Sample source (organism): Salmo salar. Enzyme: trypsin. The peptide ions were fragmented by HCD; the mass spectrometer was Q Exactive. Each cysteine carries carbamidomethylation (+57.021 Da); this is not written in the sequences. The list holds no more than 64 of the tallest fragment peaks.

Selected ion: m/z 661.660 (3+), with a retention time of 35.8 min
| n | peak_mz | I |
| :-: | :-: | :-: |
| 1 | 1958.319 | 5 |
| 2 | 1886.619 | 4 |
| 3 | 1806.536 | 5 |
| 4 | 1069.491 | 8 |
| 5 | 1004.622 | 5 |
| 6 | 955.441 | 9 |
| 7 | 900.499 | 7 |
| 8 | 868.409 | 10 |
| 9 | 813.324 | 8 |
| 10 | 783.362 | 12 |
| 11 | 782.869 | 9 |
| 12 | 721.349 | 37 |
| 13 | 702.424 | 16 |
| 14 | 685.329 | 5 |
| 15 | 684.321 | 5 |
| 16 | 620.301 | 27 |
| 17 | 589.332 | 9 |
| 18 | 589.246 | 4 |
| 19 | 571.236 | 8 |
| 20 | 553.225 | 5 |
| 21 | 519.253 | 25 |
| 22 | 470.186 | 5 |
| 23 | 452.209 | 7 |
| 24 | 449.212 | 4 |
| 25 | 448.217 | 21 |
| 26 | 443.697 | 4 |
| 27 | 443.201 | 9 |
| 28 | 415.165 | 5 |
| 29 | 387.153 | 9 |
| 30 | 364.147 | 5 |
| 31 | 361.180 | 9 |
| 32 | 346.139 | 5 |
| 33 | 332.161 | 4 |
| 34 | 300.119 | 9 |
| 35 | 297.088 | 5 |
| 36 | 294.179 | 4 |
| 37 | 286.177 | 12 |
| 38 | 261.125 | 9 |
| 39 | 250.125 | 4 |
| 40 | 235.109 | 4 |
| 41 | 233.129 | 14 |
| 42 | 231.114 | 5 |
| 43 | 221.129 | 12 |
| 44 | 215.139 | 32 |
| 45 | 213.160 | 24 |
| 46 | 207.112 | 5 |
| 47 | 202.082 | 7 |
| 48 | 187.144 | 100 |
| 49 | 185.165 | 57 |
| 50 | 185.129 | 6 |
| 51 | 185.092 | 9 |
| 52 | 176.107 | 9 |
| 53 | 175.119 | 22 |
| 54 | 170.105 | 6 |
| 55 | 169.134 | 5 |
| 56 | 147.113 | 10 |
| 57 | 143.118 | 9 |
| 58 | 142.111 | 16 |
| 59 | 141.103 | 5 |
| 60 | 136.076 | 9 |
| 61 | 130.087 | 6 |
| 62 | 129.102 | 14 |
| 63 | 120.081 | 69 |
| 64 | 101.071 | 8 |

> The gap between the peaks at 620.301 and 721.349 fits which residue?
Observed 101.048, residue mass 101.048, matched to threonine (T).

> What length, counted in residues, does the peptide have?
19 residues.

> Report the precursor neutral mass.
1981.958 Da, obtained as 3 × (m/z − 1.00728).

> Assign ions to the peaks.
y1+ = 175.119 | y3+ = 361.180 | y4+ = 448.217 | y5+ = 519.253 | y6+ = 620.301 | y7+ = 721.349 | y9+ = 955.441 | y10+ = 1069.491 | b2+ = 213.160 | y13-NH3++ = 684.321 | a2+ = 185.165 | int(PSD) = 300.119 | int(PSDS) = 387.153 | int(PSDSTT) = 589.246 | F immonium = 120.081

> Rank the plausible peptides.
#1 VLPSDSTTLNSFTTASADR (0.99)

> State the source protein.
Inter-alpha-trypsin inhibitor heavy chain H2 (LOC106576198, A0A1S3N022), residues 524 to 542.

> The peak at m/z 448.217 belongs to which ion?
Ion y4+ is the peak at m/z 448.217: the last 4 residues (SADR), charge 1+.

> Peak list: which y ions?
y1, y3, y4, y5, y6, y7, y9 and y10.

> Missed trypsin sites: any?
None were missed.